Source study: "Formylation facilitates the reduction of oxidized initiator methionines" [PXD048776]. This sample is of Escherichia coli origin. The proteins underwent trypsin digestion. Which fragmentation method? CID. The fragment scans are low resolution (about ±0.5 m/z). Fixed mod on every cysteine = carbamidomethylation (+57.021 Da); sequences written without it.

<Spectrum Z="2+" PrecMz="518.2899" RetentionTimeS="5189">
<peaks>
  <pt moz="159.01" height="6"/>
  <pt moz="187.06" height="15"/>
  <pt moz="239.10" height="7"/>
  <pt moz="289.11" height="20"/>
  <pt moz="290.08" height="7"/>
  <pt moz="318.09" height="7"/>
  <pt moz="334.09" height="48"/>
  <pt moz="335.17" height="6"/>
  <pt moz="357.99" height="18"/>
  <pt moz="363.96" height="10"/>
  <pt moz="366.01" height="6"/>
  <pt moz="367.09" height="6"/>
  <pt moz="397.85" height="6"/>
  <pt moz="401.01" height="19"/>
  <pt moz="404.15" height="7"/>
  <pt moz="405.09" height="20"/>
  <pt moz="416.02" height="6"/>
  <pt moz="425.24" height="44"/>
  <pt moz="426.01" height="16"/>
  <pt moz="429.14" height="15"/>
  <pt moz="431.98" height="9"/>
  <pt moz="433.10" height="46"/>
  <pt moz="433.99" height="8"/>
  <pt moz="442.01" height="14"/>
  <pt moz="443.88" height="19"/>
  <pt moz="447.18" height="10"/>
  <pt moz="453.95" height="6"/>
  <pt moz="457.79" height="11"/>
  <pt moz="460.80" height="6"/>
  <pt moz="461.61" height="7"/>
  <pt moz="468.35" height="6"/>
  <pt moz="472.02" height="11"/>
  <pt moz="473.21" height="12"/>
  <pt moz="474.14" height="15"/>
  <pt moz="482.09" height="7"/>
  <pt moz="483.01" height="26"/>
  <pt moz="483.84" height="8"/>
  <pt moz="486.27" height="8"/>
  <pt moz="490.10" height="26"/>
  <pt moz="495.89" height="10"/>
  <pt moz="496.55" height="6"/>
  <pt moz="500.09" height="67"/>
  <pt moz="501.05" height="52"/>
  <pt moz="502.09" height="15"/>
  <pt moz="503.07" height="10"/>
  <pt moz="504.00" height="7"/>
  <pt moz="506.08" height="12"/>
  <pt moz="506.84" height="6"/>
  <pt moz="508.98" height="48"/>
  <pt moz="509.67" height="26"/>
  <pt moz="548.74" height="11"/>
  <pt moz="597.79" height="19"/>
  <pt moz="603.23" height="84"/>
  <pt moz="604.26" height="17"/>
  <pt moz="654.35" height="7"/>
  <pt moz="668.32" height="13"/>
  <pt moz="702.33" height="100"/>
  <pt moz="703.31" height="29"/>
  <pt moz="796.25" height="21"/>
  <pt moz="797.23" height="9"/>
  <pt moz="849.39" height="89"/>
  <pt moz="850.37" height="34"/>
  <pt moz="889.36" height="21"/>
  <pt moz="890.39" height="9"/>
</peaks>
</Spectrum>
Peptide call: DAFVTELLK (confidence 0.99)
Mods: none
Molecular formula: C48H78N10O15
Monoisotopic mass: 1034.5648 Da
Intensity explained: 49%
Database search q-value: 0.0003
Species: Escherichia coli
Observed mass: 1034.565 Da
Order not fixed by the main ion series: T5-L8
Peak annotations:
159.01 → a(2)
187.06 → b(2)
334.09 → b(3)
405.09 → a(4)
425.24 → y(7)++
433.10 → b(4)
433.99 → b(4) iso1
460.80 → y(8)++
508.98 → parent-H2O++
603.23 → y(5)
604.26 → y(5) iso1
702.33 → y(6)
703.31 → y(6) iso1
849.39 → y(7)
850.37 → y(7) iso1
889.36 → b(8)
890.39 → b(8) iso1